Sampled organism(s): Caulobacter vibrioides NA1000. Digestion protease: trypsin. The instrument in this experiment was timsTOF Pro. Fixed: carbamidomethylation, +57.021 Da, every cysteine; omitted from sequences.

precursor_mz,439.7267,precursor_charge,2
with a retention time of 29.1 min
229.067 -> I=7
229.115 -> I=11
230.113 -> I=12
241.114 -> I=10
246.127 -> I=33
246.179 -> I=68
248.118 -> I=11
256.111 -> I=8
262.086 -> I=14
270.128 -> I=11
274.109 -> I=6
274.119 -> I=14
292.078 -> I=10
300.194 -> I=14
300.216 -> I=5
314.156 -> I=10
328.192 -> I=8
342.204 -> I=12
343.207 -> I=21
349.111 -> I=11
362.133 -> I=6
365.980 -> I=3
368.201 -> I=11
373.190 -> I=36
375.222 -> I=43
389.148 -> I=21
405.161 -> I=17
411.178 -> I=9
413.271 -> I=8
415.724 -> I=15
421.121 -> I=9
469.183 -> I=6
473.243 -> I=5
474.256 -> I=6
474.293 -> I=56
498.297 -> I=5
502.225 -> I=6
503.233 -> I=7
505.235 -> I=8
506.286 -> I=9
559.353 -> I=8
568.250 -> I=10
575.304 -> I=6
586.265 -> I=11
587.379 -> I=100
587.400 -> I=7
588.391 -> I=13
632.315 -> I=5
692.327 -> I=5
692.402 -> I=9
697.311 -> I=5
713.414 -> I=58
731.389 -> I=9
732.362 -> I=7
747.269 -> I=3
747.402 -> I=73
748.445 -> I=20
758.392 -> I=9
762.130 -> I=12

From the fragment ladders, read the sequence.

The precursor is at m/z 439.7267, its charge is 2+, and its neutral mass is 877.439 Da.

y series from the C-terminal end, starting value H2O + H+ (19.018):
y2 246.179: +227.161 = possibly K + V (order not shown)
y3 375.222: +129.043 = E
y4 474.293: +99.071 = V
y5 587.379: +113.086 = L/I
y6 747.402: +160.023 = C(+57.02)
From the final y ion to the whole peptide (MH+): 131.04 = M

b ions in order from the N-terminus, measured from a proton (1.007):
b2 292.078: +291.071 = possibly C(+57.02) + M (order not shown)
b3 405.161: +113.083 = L/I

So far the sequence reads MCLVE<227.161>, with masses in place of the unread parts. L is written for L/I.

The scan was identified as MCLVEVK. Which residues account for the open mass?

VK weighs 227.163, for the gap of 227.161.
Calculated mass 877.440 Da; observed 877.439 Da.

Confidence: 95%
Peak assignments: 246.179 (y2), 292.078 (b2), 342.204 (internal-LVE), 373.190 (internal-CLV), 375.222 (y3), 405.161 (b3), 474.293 (y4), 587.379 (y5), 747.402 (y6)